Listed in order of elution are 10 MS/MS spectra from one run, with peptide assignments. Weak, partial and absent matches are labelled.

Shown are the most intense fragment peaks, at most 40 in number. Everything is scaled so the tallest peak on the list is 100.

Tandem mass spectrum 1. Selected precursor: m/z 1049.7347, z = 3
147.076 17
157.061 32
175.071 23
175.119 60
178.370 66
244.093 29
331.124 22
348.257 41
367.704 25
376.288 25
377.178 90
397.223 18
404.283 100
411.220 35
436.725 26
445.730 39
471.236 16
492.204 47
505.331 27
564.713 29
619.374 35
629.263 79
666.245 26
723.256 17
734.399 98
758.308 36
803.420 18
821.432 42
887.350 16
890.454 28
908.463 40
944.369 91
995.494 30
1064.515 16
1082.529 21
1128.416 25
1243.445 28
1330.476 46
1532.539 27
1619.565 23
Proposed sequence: (tmtpro)-VTNDSSSSSSSSSSDSDS(ph)DGEEHDSDR
Probability: 0.99
Precursor neutral mass: 3146.182 Da
Fragment annotation:
int(SS-CO) 147.076
int(SS-H2O) 157.061
int(SS) 175.071
y1 175.119
int(TND) 331.124
a1 376.288
y3 377.178
b1 404.283
y4 492.204
b2 505.331
y10-H3PO4++ 564.713
b3 619.374
y5 629.263
y13-H3PO4++ 723.256
b4 734.399
y6 758.308
b5-H2O 803.420
b5 821.432
y7 887.350
b6-H2O 890.454
b6 908.463
y8 944.369
b7 995.494
b8-H2O 1064.515
b8 1082.529
y10-H3PO4 1128.416
y11-H3PO4 1243.445
y12-H3PO4 1330.476
y14-H3PO4 1532.539
y15-H3PO4 1619.565

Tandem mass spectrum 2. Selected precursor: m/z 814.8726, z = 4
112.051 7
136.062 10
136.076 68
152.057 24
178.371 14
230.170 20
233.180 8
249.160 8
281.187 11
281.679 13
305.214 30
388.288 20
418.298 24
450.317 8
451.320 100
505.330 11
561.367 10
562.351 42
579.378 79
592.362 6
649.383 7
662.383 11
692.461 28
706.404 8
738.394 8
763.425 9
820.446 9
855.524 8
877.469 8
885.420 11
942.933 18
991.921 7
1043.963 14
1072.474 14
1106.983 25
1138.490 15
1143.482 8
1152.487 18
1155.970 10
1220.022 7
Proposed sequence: (tmtpro)-LSSGGGGGGGS(ph)SSSRYEDSDGC(cam)YLQK(tmtpro)
Probability: 0.25
Other candidates: (tmtpro)-LSSGGGGGGGSS(ph)SSRYEDSDGC(cam)YLQK(tmtpro) (0.25); (tmtpro)-LSSGGGGGGGSSSS(ph)RYEDSDGC(cam)YLQK(tmtpro) (0.25); (tmtpro)-LSSGGGGGGGSSS(ph)SRYEDSDGC(cam)YLQK(tmtpro) (0.25)
These differ only in where the modification sits.
Precursor neutral mass: 3255.461 Da
Fragment annotation, taking the likeliest candidate:
immonium Y 136.076
y2-NH3++ 281.679
intact tag 305.214
b1 418.298
y1 451.320
b2 505.330
y2-H2O 561.367
y2-NH3 562.351
y2 579.378
b3 592.362
b4 649.383
y3 692.461
b5 706.404
b6 763.425
b7 820.446
y4 855.524
b8 877.469
b17-H3PO4++ 885.420
b18-H3PO4++ 942.933
b18++ 991.921
b20-H3PO4++ 1043.963
b21-H3PO4++ 1072.474
b22-H3PO4++ 1152.487

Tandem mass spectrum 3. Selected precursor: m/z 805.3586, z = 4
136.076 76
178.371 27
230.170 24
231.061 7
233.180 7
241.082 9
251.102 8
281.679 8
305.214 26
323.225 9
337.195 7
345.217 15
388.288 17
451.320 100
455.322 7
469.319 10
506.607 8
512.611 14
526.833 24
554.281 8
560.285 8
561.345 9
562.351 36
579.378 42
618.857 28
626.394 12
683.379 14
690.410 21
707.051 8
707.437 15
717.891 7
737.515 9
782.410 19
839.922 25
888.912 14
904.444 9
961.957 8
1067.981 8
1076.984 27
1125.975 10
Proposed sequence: (tmtpro)-K(tmtpro)SLDS(ph)DES(ph)EDEDDDYQQK(tmtpro)
Probability: 0.98
Precursor neutral mass: 3217.405 Da
Fragment annotation:
immonium Y 136.076
int(DD) 231.061
y2-NH3++ 281.679
intact tag 305.214
y1 451.320
b3++ 469.319
b4++ 526.833
b5-H3PO4++ 561.345
y2-NH3 562.351
y2 579.378
b6-H3PO4++ 618.857
b7-H3PO4++ 683.379
y3-NH3 690.410
y3 707.437
b1 737.515
b10-H3PO4++ 888.912
b14-H3PO4++ 1125.975

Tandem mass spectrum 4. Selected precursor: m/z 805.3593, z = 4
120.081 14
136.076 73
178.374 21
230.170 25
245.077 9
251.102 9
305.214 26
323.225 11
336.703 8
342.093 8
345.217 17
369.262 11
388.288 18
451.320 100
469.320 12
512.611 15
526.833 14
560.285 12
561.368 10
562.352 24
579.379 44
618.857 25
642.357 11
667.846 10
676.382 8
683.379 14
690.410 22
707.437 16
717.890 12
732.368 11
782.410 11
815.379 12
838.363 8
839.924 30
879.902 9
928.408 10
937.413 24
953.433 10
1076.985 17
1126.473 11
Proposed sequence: (tmtpro)-K(tmtpro)SLDS(ph)DES(ph)EDEDDDYQQK(tmtpro)
Probability: 0.90
Other candidates: (tmtpro)-K(tmtpro)SLDS(ph)DESEDEDDDY(ph)QQK(tmtpro) (0.10)
These differ only in where the modification sits.
Precursor neutral mass: 3217.408 Da
Fragment annotation, taking the likeliest candidate:
immonium Y 136.076
int(DE) 245.077
intact tag 305.214
b1++ 369.262
y1 451.320
b3++ 469.320
b4++ 526.833
y2-H2O 561.368
y2-NH3 562.352
y2 579.379
b6-H3PO4++ 618.857
b6++ 667.846
b7-H3PO4++ 683.379
y3-NH3 690.410
y3 707.437
b7++ 732.368
b11-H3PO4++ 953.433

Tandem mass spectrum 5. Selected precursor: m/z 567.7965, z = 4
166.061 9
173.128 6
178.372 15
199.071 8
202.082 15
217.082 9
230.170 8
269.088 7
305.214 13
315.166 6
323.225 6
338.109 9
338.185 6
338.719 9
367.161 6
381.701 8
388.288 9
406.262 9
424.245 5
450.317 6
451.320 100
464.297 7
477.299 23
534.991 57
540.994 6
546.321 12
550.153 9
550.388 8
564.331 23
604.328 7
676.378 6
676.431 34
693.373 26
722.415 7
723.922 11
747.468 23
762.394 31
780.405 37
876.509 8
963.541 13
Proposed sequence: (tmtpro)-TASESISNLSEAGS(ph)VK(tmtpro)
Probability: 0.99
Precursor neutral mass: 2267.157 Da
Fragment annotation:
int(SE-H2O) 199.071
int(SN) 202.082
int(SE) 217.082
intact tag 305.214
int(ISN) 315.166
y4-H3PO4++ 338.719
b1 406.262
y1 451.320
b2 477.299
b3-H2O 546.321
y2 550.388
b3 564.331
y4-H3PO4 676.431
b4 693.373
y5-H3PO4 747.468
b5-H2O 762.394
b5 780.405
y6-H3PO4 876.509
y7-H3PO4 963.541

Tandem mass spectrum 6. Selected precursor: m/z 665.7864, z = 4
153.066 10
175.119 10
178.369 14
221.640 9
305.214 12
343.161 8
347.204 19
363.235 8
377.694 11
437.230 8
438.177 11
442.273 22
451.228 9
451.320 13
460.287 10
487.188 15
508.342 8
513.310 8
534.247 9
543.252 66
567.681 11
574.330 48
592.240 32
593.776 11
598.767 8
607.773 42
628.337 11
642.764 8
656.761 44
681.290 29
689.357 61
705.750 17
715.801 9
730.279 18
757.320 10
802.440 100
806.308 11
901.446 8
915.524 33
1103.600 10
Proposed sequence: (tmtpro)-HADGS(ph)FS(ph)DEM(ox)STILDNLATR
Probability: 0.99
Precursor neutral mass: 2659.116 Da
Fragment annotation:
y1 175.119
b1++ 221.640
intact tag 305.214
int(LDN) 343.161
y3 347.204
b5-H3PO4++ 377.694
b1 442.273
b6-H3PO4++ 451.228
y4 460.287
b2 513.310
y5 574.330
b8-H3PO4++ 592.240
b3 628.337
b9-H3PO4++ 656.761
y6 689.357
b9++ 705.750
b10-H3PO4++ 730.279
y7 802.440
b6-H3PO4 901.446
y8 915.524
y10 1103.600

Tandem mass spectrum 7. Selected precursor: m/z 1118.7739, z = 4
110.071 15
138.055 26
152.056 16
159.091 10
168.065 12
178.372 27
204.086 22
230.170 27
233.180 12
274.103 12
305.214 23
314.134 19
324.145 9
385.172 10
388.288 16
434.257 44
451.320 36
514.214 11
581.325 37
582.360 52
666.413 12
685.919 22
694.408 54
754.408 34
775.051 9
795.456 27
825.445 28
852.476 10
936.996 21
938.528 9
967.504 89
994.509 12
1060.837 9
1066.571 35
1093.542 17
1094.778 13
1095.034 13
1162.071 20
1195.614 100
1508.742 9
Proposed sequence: (tmtpro)-EFITGDVEPTDAESAWHS(ph)ENEEEDK(tmtpro)LAGDMK(tmtpro)
Probability: 0.50
Other candidates: (tmtpro)-EFITGDVEPTDAES(ph)AWHSENEEEDK(tmtpro)LAGDMK(tmtpro) (0.45)
These differ only in where the modification sits.
Precursor neutral mass: 4471.066 Da
Fragment annotation, taking the likeliest candidate:
immonium H 110.071
immonium W 159.091
int(TGD) 274.103
intact tag 305.214
int(PTD) 314.134
int(WH) 324.145
int(PTDA) 385.172
b1 434.257
y1 451.320
int(PTDAE) 514.214
b2 581.325
y2 582.360
a3 666.413
y7++ 685.919
b3 694.408
y4 754.408
b4 795.456
y5 825.445
b5 852.476
y11++ 936.996
y6 938.528
b6 967.504
b7 1066.571
b8 1195.614
b11 1508.742

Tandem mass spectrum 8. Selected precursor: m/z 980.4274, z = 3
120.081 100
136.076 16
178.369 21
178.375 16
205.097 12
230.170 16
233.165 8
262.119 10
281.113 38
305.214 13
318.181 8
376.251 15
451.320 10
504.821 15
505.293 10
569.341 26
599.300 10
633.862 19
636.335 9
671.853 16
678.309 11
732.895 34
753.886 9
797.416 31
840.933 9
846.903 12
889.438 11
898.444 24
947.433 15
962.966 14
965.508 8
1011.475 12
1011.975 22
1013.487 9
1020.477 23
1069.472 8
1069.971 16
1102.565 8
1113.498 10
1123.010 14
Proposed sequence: (tmtpro)-AEAK(tmtpro)EES(ph)EESDEDM(ox)GFGLFD
Probability: 0.98
Precursor neutral mass: 2938.260 Da
Fragment annotation:
immonium F 120.081
int(GF) 205.097
int(GFG) 262.119
y2 281.113
intact tag 305.214
int(FGL) 318.181
b1 376.251
b4++ 504.821
b2 505.293
b5++ 569.341
b6++ 633.862
b8-H3PO4++ 732.895
b9-H3PO4++ 797.416
b10-H3PO4++ 840.933
b11-H3PO4++ 898.444
b11++ 947.433
b12-H3PO4++ 962.966
b13-H3PO4++ 1020.477
b13++ 1069.472
b13++ iso1 1069.971

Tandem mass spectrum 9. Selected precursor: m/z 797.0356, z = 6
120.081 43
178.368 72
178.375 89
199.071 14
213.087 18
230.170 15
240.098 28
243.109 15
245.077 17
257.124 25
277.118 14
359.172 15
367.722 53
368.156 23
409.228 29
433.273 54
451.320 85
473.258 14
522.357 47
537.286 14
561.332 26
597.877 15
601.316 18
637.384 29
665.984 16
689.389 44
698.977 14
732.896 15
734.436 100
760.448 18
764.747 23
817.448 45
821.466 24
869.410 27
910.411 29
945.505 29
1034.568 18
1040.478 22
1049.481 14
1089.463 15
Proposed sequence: (tmtpro)-QQQQQQQQQQQEQQHSSFEDELS(ph)EVFENQSPDAK(tmtpro)
Probability: 0.25
Other candidates: (tmtpro)-QQQQQQQQQQQEQQHS(ph)SFEDELSEVFENQSPDAK(tmtpro) (0.25); (tmtpro)-QQQQQQQQQQQEQQHSS(ph)FEDELSEVFENQSPDAK(tmtpro) (0.25); (tmtpro)-QQQQQQQQQQQEQQHSSFEDELSEVFENQS(ph)PDAK(tmtpro) (0.15)
These differ only in where the modification sits.
Precursor neutral mass: 4776.170 Da
Fragment annotation, taking the likeliest candidate:
immonium F 120.081
int(PD) 213.087
int(NQ) 243.109
int(ED) 245.077
int(QQ) 257.124
int(FE) 277.118
y4++ 367.722
b1 433.273
y1 451.320
y2 522.357
b2 561.332
y3 637.384
b3 689.389
y4 734.436
b4 817.448
y5 821.466
b5 945.505

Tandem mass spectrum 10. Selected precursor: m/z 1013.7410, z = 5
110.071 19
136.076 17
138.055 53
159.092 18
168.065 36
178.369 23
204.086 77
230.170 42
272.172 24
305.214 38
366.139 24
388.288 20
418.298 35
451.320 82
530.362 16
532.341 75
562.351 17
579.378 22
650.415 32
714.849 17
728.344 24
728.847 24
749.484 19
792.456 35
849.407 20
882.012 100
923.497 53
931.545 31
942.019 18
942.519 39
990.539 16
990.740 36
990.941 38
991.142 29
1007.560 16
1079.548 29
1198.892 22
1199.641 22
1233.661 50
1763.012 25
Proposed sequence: (tmtpro)-INPYMSS(ph)PC(cam)HIEMILTEK(tmtpro)EQIVPK(tmtpro)PEEEVAQK(tmtpro)
Probability: 0.75
Other candidates: (tmtpro)-INPYMS(ph)SPC(cam)HIEMILTEK(tmtpro)EQIVPK(tmtpro)PEEEVAQK(tmtpro) (0.10)
These differ only in where the modification sits.
Precursor neutral mass: 5063.669 Da
Fragment annotation, taking the likeliest candidate:
immonium H 110.071
immonium Y 136.076
intact tag 305.214
b1 418.298
y1 451.320
int(PK(tmtpro)) 530.362
b2 532.341
y2-NH3 562.351
y2 579.378
y3 650.415
y4 749.484
b4 792.456
y10++ 882.012
b5 923.497
y11++ 931.545
y6-NH3 990.539
y6 1007.560
b7-H3PO4 1079.548
y8 1233.661
y10 1763.012

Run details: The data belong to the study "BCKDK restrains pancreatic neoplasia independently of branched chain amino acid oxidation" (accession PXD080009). Species sampled: Mus musculus. Conditions of this sample: material: pancreas tissue; extract: phosphopeptide enrichment (Fe-NTA). Protease: trypsin. Note that the data were acquired on Orbitrap Fusion Lumos with HCD fragmentation.